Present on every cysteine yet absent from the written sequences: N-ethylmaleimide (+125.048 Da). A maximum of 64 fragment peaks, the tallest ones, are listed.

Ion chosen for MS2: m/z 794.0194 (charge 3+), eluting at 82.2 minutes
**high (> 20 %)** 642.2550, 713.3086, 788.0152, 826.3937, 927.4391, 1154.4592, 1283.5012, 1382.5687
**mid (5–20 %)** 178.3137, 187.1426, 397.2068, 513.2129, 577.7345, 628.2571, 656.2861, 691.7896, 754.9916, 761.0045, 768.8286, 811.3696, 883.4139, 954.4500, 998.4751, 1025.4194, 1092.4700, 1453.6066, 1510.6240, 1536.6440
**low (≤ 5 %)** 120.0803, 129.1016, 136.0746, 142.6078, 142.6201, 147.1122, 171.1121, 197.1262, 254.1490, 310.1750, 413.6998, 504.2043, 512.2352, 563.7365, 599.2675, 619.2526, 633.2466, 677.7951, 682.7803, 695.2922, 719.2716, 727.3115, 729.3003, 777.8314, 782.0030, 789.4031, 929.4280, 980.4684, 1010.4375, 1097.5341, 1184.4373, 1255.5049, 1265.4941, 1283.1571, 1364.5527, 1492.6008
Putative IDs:
#1 VPYYSYIDEEVATLGGSDSYK and an aluminium ion in place of three protons (+23.958 Da), position not fixed by the fragments: 0.90
Precursor neutral mass: 2379.036 Da
Fragment annotation: y1 at 147.1122, y2 at 310.1750, y3 at 397.2068, y4 at 512.2352, y5 at 599.2675, y6 at 656.2861, y7 at 713.3086, y8 at 826.3937, y8(2+) at 413.6998, y9 at 927.4391, y10 at 998.4751, y11 at 1097.5341, y19(2+) at 1092.4700, b2 at 197.1262, b8 at 1025.4194, b9 at 1154.4592, b10 at 1283.5012, b11 at 1382.5687, b12 at 1453.6066, y1-18 at 129.1016, y7-18 at 695.2922, y10-18 at 980.4684, b10-18 at 1265.4941, b11-18 at 1364.5527, b13-18 at 1536.6440, a10 at 1255.5049, p-18(3+) at 788.0152, int(VA) at 171.1121, Y immonium at 136.0746

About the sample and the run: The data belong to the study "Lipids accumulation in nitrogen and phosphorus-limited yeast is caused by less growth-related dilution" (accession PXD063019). Species in the dataset: Yarrowia lipolytica and Rhodotorula toruloides. Experimental condition: strain: IFO0880; material: cells; method: label-free data-dependent acquisition, Orbitrap Fusion Lumos. enzyme=trypsin. These are HCD spectra.